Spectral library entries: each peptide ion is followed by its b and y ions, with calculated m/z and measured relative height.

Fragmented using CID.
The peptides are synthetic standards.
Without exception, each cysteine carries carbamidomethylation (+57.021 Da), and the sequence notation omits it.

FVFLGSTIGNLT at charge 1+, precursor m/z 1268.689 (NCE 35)
	peak_mz: 394.213, relInt: 8, ion: b_3+
	peak_mz: 404.214, relInt: 3, ion: y_4+
	peak_mz: 507.297, relInt: 22, ion: b_4+
	peak_mz: 517.298, relInt: 18, ion: y_5+
	peak_mz: 564.318, relInt: 33, ion: b_5+
	peak_mz: 618.346, relInt: 45, ion: y_6+
	peak_mz: 651.350, relInt: 18, ion: b_6+
	peak_mz: 705.378, relInt: 44, ion: y_7+
	peak_mz: 752.398, relInt: 61, ion: b_7+
	peak_mz: 762.399, relInt: 131, ion: y_8+
	peak_mz: 865.482, relInt: 140, ion: b_8+
	peak_mz: 875.483, relInt: 97, ion: y_9+
	peak_mz: 922.503, relInt: 49, ion: b_9+
	peak_mz: 1022.552, relInt: 209, ion: y_10+
	peak_mz: 1036.546, relInt: 169, ion: b_10+
	peak_mz: 1121.620, relInt: 44, ion: y_11+
	peak_mz: 1149.630, relInt: 999, ion: b_11+

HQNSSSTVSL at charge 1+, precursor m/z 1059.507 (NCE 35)
	peak_mz: 380.168, relInt: 38, ion: b_3+
	peak_mz: 467.200, relInt: 38, ion: b_4+
	peak_mz: 506.282, relInt: 11, ion: y_5+
	peak_mz: 554.232, relInt: 51, ion: b_5+
	peak_mz: 593.314, relInt: 7, ion: y_6+
	peak_mz: 641.264, relInt: 60, ion: b_6+
	peak_mz: 680.346, relInt: 33, ion: y_7+
	peak_mz: 742.311, relInt: 129, ion: b_7+
	peak_mz: 794.389, relInt: 56, ion: y_8+
	peak_mz: 841.380, relInt: 999, ion: b_8+
	peak_mz: 922.448, relInt: 90, ion: y_9+
	peak_mz: 928.412, relInt: 362, ion: b_9+

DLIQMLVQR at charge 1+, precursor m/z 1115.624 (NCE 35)
	peak_mz: 342.202, relInt: 9, ion: b_3+
	peak_mz: 402.246, relInt: 8, ion: y_3+
	peak_mz: 470.261, relInt: 45, ion: b_4+
	peak_mz: 515.330, relInt: 26, ion: y_4+
	peak_mz: 601.301, relInt: 116, ion: b_5+
	peak_mz: 646.370, relInt: 34, ion: y_5+
	peak_mz: 714.385, relInt: 91, ion: b_6+
	peak_mz: 774.429, relInt: 28, ion: y_6+
	peak_mz: 813.454, relInt: 58, ion: b_7+
	peak_mz: 887.513, relInt: 29, ion: y_7+
	peak_mz: 941.512, relInt: 6, ion: b_8+
	peak_mz: 1000.597, relInt: 999, ion: y_8+

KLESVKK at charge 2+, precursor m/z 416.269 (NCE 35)
	peak_mz: 147.113, relInt: 283, ion: y_1+
	peak_mz: 231.158, relInt: 91, ion: y_4++
	peak_mz: 242.186, relInt: 62, ion: b_2+
	peak_mz: 275.208, relInt: 24, ion: y_2+
	peak_mz: 295.679, relInt: 62, ion: y_5++
	peak_mz: 343.216, relInt: 74, ion: b_6++
	peak_mz: 371.229, relInt: 135, ion: b_3+
	peak_mz: 458.261, relInt: 74, ion: b_4+
	peak_mz: 461.308, relInt: 160, ion: y_4+
	peak_mz: 557.329, relInt: 323, ion: b_5+
	peak_mz: 590.351, relInt: 178, ion: y_5+
	peak_mz: 685.424, relInt: 999, ion: b_6+
	peak_mz: 703.435, relInt: 902, ion: y_6+

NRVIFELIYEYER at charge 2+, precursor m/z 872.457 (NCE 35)
	peak_mz: 271.151, relInt: 59, ion: b_2+
	peak_mz: 304.162, relInt: 32, ion: y_2+
	peak_mz: 370.220, relInt: 39, ion: b_3+
	peak_mz: 380.211, relInt: 3, ion: b_6++
	peak_mz: 436.753, relInt: 50, ion: b_7++
	peak_mz: 467.225, relInt: 411, ion: y_3+
	peak_mz: 483.304, relInt: 60, ion: b_4+
	peak_mz: 493.253, relInt: 40, ion: y_7++
	peak_mz: 493.295, relInt: 40, ion: b_8++
	peak_mz: 596.267, relInt: 88, ion: y_4+
	peak_mz: 630.372, relInt: 93, ion: b_5+
	peak_mz: 631.309, relInt: 59, ion: y_9++
	peak_mz: 639.348, relInt: 5, ion: b_10++
	peak_mz: 687.851, relInt: 29, ion: y_10++
	peak_mz: 720.880, relInt: 29, ion: b_11++
	peak_mz: 737.385, relInt: 428, ion: y_11++
	peak_mz: 759.331, relInt: 999, ion: y_5+
	peak_mz: 759.415, relInt: 999, ion: b_6+
	peak_mz: 785.401, relInt: 63, ion: b_12++
	peak_mz: 815.435, relInt: 156, ion: y_12++
	peak_mz: 872.499, relInt: 2, ion: b_7+
	peak_mz: 985.499, relInt: 834, ion: y_7+
	peak_mz: 985.583, relInt: 834, ion: b_8+
	peak_mz: 1114.542, relInt: 215, ion: y_8+
	peak_mz: 1148.646, relInt: 191, ion: b_9+
	peak_mz: 1261.610, relInt: 407, ion: y_9+
	peak_mz: 1277.689, relInt: 546, ion: b_10+
	peak_mz: 1374.694, relInt: 291, ion: y_10+
	peak_mz: 1440.752, relInt: 117, ion: b_11+
	peak_mz: 1473.762, relInt: 334, ion: y_11+
	peak_mz: 1569.795, relInt: 427, ion: b_12+

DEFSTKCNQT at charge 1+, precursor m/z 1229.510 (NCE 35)
	peak_mz: 362.167, relInt: 2, ion: y_3+
	peak_mz: 392.145, relInt: 63, ion: b_3+
	peak_mz: 479.177, relInt: 44, ion: b_4+
	peak_mz: 522.198, relInt: 53, ion: y_4+
	peak_mz: 580.225, relInt: 81, ion: b_5+
	peak_mz: 650.293, relInt: 340, ion: y_5+
	peak_mz: 708.320, relInt: 96, ion: b_6+
	peak_mz: 751.340, relInt: 328, ion: y_6+
	peak_mz: 838.372, relInt: 368, ion: y_7+
	peak_mz: 868.351, relInt: 662, ion: b_7+
	peak_mz: 982.393, relInt: 424, ion: b_8+
	peak_mz: 985.441, relInt: 659, ion: y_8+
	peak_mz: 1110.452, relInt: 999, ion: b_9+
	peak_mz: 1114.483, relInt: 791, ion: y_9+

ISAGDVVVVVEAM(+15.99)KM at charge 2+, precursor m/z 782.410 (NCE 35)
	peak_mz: 272.160, relInt: 28, ion: b_3+
	peak_mz: 278.153, relInt: 121, ion: y_2+
	peak_mz: 329.182, relInt: 44, ion: b_4+
	peak_mz: 412.206, relInt: 168, ion: y_7++
	peak_mz: 425.189, relInt: 169, ion: y_3+
	peak_mz: 444.209, relInt: 245, ion: b_5+
	peak_mz: 496.226, relInt: 318, ion: y_4+
	peak_mz: 511.275, relInt: 247, ion: y_9++
	peak_mz: 543.277, relInt: 281, ion: b_6+
	peak_mz: 618.322, relInt: 129, ion: y_11++
	peak_mz: 625.268, relInt: 999, ion: y_5+
	peak_mz: 642.346, relInt: 522, ion: b_7+
	peak_mz: 646.833, relInt: 751, ion: y_12++
	peak_mz: 682.352, relInt: 184, ion: y_13++
	peak_mz: 707.884, relInt: 777, ion: b_14++
	peak_mz: 724.337, relInt: 904, ion: y_6+
	peak_mz: 741.414, relInt: 895, ion: b_8+
	peak_mz: 823.405, relInt: 926, ion: y_7+
	peak_mz: 840.483, relInt: 532, ion: b_9+
	peak_mz: 922.474, relInt: 983, ion: y_8+
	peak_mz: 939.551, relInt: 487, ion: b_10+
	peak_mz: 1021.542, relInt: 954, ion: y_9+
	peak_mz: 1068.594, relInt: 229, ion: b_11+
	peak_mz: 1120.610, relInt: 267, ion: y_10+
	peak_mz: 1139.631, relInt: 132, ion: b_12+
	peak_mz: 1235.637, relInt: 63, ion: y_11+
	peak_mz: 1286.666, relInt: 189, ion: b_13+
	peak_mz: 1292.659, relInt: 103, ion: y_12+
	peak_mz: 1363.696, relInt: 75, ion: y_13+
	peak_mz: 1414.761, relInt: 35, ion: b_14+
	peak_mz: 1450.728, relInt: 38, ion: y_14+